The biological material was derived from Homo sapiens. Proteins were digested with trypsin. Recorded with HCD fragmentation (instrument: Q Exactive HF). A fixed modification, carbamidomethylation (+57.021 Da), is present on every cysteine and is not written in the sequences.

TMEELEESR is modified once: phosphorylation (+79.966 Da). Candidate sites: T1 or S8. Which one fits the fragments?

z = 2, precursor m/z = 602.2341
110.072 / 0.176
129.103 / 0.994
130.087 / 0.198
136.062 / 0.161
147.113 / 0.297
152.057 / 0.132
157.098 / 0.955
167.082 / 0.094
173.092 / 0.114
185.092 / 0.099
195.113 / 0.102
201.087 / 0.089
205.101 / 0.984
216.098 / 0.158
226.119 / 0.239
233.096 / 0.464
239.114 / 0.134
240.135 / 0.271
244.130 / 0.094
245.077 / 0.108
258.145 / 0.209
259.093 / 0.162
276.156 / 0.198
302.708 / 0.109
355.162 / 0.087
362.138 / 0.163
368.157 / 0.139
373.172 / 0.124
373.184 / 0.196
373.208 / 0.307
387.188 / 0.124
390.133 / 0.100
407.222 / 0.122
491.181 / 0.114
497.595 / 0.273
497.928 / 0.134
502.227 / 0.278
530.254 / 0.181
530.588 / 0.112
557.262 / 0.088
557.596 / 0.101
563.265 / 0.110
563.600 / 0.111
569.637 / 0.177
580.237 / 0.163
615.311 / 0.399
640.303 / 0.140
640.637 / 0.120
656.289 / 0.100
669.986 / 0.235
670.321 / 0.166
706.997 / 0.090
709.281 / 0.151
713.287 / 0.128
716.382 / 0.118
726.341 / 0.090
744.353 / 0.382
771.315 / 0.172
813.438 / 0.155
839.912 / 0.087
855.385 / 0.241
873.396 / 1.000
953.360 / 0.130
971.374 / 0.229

The modification lies on S8, hence TMEELEES[+79.9663]R. The modification must be on S8, not on T1, to fit b2 at 233.096, b3 at 362.138 and y7 at 971.374.

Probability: 0.99
Fragment assignments: 713.29 = y5, 971.37 = y7, 233.10 = b2, 362.14 = b3, 491.18 = b4, 373.18 = y3-H3PO4, 502.23 = y4-H3PO4, 615.31 = y5-H3PO4, 744.35 = y6-H3PO4, 873.40 = y7-H3PO4, 953.36 = y7-H2O, 205.10 = a2, 390.13 = internal MEE